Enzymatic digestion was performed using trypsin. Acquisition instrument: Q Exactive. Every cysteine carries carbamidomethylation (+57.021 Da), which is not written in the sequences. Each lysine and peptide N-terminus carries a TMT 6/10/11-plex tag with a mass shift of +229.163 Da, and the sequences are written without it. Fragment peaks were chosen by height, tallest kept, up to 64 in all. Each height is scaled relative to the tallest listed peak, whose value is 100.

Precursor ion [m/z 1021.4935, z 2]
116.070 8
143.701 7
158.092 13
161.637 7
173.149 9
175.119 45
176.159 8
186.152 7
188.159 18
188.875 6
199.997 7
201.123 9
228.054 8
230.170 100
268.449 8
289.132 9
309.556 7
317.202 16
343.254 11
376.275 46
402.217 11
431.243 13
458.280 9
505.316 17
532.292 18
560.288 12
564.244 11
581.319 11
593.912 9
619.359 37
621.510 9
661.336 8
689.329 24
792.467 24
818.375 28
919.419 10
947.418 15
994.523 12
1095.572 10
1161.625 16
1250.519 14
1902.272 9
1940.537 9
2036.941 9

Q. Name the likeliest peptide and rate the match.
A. SNEEEETSDSSLEK
Est. probability: 0.99

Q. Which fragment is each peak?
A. [(230.17, "tag ion"), (376.28, "y(1)"), (818.38, "b(5)"), (792.47, "y(5)"), (689.33, "b(4)"), (532.29, "a(3)"), (505.32, "y(2)"), (317.20, "b(1)"), (947.42, "b(6)"), (1250.52, "b(9)"), (431.24, "b(2)"), (560.29, "b(3)"), (994.52, "y(7)"), (919.42, "a(6)"), (1095.57, "y(8)"), (661.34, "a(4)")]